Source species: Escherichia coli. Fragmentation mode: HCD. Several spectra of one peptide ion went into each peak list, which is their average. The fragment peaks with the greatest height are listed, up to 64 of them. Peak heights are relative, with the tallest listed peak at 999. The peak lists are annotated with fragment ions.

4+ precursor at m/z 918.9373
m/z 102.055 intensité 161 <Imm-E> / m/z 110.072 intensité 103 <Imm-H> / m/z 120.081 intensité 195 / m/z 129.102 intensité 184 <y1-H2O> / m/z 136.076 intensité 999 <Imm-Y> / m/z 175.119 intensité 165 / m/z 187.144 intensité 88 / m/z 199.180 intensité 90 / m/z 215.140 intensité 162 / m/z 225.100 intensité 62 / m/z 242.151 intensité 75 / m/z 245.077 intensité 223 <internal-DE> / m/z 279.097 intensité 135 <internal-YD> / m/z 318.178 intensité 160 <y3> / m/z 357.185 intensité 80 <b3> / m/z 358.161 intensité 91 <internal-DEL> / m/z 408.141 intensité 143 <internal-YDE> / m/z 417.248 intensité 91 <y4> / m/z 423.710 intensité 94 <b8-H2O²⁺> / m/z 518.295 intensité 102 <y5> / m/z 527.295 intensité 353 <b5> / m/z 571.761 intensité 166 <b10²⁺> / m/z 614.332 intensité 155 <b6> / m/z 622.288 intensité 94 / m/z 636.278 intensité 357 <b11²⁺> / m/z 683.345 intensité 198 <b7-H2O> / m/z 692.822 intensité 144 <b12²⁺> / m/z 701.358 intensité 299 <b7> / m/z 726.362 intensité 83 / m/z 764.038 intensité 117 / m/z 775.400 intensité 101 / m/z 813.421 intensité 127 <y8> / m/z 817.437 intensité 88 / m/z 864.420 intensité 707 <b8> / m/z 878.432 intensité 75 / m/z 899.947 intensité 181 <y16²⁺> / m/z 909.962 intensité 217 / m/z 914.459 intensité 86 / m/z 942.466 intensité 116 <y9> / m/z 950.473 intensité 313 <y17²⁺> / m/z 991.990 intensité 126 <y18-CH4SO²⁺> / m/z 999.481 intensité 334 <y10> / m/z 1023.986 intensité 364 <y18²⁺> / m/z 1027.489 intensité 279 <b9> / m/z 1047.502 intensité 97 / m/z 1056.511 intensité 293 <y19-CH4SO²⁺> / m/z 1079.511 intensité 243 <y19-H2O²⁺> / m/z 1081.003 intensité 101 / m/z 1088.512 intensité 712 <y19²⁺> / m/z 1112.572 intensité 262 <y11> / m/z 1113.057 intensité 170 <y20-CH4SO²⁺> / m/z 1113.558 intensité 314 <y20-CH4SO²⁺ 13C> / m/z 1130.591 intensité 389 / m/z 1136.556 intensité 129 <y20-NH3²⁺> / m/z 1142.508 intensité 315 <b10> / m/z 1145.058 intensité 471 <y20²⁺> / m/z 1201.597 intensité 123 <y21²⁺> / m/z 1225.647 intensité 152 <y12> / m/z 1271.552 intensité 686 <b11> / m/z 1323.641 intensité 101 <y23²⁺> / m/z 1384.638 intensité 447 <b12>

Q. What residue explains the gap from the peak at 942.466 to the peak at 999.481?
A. Peak-to-peak difference 57.015; matches glycine (G), residue mass 57.021.

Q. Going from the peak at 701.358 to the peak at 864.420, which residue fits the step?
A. The residue mass of tyrosine (Y) is 163.063, which matches the gap of 163.062.

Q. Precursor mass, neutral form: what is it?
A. (m/z − 1.00728) × 4 = 3671.720 Da.

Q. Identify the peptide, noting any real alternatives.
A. RAEGISSYYDELIEM(+15.99)TSYWHLLGEGTHTVNGK [99%]

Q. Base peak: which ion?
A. That peak, m/z 136.076, is Imm-Y: the immonium ion of tyrosine.

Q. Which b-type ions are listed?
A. b3, b5, b6, b7, b8, b9, b10, b11 and b12.

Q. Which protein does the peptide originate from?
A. Ribonucleoside-diphosphate reductase 1 subunit beta (nrdB, P69924), residues 150 to 181.

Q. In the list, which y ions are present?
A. y3, y4, y5, y8, y9, y10, y11, y12, y16, y17, y18, y19, y20, y21 and y23.